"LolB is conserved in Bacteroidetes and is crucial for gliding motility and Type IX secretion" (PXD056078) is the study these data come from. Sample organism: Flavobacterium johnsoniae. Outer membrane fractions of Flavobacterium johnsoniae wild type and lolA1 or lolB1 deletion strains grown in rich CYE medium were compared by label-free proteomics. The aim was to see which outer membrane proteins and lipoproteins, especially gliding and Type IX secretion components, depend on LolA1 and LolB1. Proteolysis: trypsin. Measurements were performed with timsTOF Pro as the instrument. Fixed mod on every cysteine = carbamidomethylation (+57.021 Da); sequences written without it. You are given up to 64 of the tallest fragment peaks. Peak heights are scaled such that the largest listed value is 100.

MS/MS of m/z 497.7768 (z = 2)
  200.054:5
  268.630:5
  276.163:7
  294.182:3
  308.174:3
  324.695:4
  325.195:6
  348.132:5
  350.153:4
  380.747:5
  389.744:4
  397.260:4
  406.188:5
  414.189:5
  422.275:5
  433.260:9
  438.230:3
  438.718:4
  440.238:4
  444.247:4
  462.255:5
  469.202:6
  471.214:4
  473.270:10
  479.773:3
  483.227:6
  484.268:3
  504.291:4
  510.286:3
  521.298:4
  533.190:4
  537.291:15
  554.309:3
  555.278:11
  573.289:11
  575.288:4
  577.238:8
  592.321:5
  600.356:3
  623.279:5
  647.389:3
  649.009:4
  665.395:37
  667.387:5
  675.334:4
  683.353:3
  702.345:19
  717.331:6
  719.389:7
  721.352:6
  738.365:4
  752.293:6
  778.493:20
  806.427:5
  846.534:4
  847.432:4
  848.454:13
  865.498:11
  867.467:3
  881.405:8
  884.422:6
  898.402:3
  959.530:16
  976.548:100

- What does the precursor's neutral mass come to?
  993.539 Da, found by subtracting 1.00728 from the m/z and multiplying the difference by 2.

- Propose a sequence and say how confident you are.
  - ESLKDFKK (90%)

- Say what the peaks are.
  422.275 y3; 665.395 y5; 778.493 y6; 389.744 y6²⁺; 865.498 y7; 433.260 y7²⁺; 573.289 b5; 848.454 b7; 647.389 y5-H2O; 324.695 y5-NH3²⁺; 380.747 y6-H2O²⁺; 555.278 b5-H2O; 702.345 b6-H2O; 444.247 int(SLKD)

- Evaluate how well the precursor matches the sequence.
  Calculated m/z 497.7820 implies an error of -10.5 ppm.

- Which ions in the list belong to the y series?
  y3, y5, y6 and y7.